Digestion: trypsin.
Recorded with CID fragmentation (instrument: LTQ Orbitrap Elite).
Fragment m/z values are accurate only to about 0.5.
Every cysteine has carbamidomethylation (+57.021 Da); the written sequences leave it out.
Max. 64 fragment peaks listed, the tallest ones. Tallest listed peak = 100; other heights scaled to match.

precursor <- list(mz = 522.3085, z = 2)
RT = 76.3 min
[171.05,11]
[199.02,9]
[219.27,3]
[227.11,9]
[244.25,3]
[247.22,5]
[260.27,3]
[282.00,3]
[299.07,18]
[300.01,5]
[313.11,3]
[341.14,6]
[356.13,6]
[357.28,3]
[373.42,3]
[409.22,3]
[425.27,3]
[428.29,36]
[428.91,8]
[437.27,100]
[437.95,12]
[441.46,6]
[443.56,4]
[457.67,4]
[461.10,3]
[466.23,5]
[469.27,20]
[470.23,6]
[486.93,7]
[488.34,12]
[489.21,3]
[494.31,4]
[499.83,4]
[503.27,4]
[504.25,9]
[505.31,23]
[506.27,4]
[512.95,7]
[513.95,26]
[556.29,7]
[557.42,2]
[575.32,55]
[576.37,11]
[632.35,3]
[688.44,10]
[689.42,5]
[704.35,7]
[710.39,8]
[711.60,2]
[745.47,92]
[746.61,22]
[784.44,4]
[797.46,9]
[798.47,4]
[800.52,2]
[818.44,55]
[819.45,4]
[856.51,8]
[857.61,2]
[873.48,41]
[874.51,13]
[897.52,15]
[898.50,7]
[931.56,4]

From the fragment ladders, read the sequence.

Precursor neutral mass is 1042.602 Da (m/z 522.3085, charge state 2+).

The y series is read from the C-terminus and starts from water plus a proton (19.018):
y2 260.27: +241.25 = tentatively K/Q + L/I, order unknown
y4 488.34: +228.07 = tentatively D + L/I, or E + V, or M + P, or N + N, order unknown
y5 575.32: +86.98 = S
y6 688.44: +113.12 = L/I
y7 745.47: +57.03 = G
y8 873.48: +128.01 = K/Q
From the last y ion up to MH+: 170.13 = tentatively A + V, or G + L/I, order unknown

Series: b; read from: N-terminus; start: a proton (1.007):
b2 171.05: +170.04 = tentatively A + V, or G + L/I, order unknown
b3 299.07: +128.02 = K/Q
b4 356.13: +57.06 = G
b5 469.27: +113.14 = L/I
b6 556.29: +87.02 = S
b8 784.44: +228.15 = tentatively D + L/I, or E + V, or M + P, or N + N, order unknown
b9 897.52: +113.08 = L/I
From: last b ion; to: whole peptide (MH+ - H2O); difference: 128.08 = K/Q

Together the steps give [170.04](K/Q)GLS[228.15]L(K/Q), with each open stretch written as its mass. L = Leu or Ile.

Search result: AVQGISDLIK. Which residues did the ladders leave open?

The gap of 170.04 is AV, calculated 170.106.
The gap of 228.15 is DL, calculated 228.111.
Calculated mass 1042.602 Da; observed 1042.602 Da.

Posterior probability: 99%
Peak identities:
437.27,y8++
745.47,y7
575.32,y5
873.48,y8
428.29,y8-H2O++
746.61,y7 isotope
469.27,b5
299.07,b3
897.52,b9
874.51,y8 isotope
488.34,y4
576.37,y5 isotope
171.05,b2
688.44,y6
856.51,y8-NH3
486.93,y9++
556.29,b6
898.50,b9 isotope
356.13,b4
689.42,y6 isotope
784.44,b8
260.27,y2
489.21,y4 isotope
857.61,y8-NH3 isotope